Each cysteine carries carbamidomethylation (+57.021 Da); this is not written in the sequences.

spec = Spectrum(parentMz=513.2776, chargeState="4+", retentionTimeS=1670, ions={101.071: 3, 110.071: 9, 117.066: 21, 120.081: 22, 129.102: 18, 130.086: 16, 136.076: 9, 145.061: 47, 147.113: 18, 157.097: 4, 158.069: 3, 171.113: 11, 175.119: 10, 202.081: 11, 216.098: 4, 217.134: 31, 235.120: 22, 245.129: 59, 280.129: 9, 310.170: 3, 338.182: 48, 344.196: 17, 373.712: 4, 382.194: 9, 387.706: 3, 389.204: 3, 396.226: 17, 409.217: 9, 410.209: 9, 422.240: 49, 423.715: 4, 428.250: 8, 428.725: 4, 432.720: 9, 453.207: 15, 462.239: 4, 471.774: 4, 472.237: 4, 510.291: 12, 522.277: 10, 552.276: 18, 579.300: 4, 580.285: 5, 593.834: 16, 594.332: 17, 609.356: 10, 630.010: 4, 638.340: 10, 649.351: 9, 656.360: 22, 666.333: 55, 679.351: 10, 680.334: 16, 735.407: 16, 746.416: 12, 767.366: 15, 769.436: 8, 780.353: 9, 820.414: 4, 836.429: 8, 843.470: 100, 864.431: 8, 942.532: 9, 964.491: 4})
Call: SGGPRPGGPTPFVPHVYTVK (confidence 0.99)
Modifications: none
Molecular formula: C95H144N26O25
Backbone bonds with an ion: 11 of 19
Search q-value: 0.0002
Protein match: RNA binding protein, putative (BN1205_107270, B9PZC9)
Position in protein: 85-104
Residues the ladder does not order: S1-G2, P4-G8, P11-F12, Y17-V19
Peak identities: 110.071 imm(H) | 117.066 a2+ | 120.081 imm(F) | 129.102 y1-H2O+ | 130.086 y1-NH3+ | 136.076 imm(Y) | 145.061 b2+ | 147.113 y1+ | 202.081 b3+ | 217.134 internal PF-CO | 235.120 internal PH | 245.129 internal PF | 344.196 internal PFV | 373.712 y6++ | 382.194 b9++ | 396.226 y10+++ | 422.240 y7++ | 423.715 b10-H2O++ | 432.720 b10++ | 471.774 y8++ | 472.237 b11-H2O++ | 510.291 y4+ | 593.834 y10++ | 594.332 y10++ iso1 | 609.356 y5+ | 638.340 a8+ | 666.333 b8+ | 746.416 y6+ | 843.470 y7+ | 864.431 b10+ | 942.532 y8+

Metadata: The sample is from Toxoplasma gondii RH. Protein digestion was performed with trypsin. Run on Q Exactive.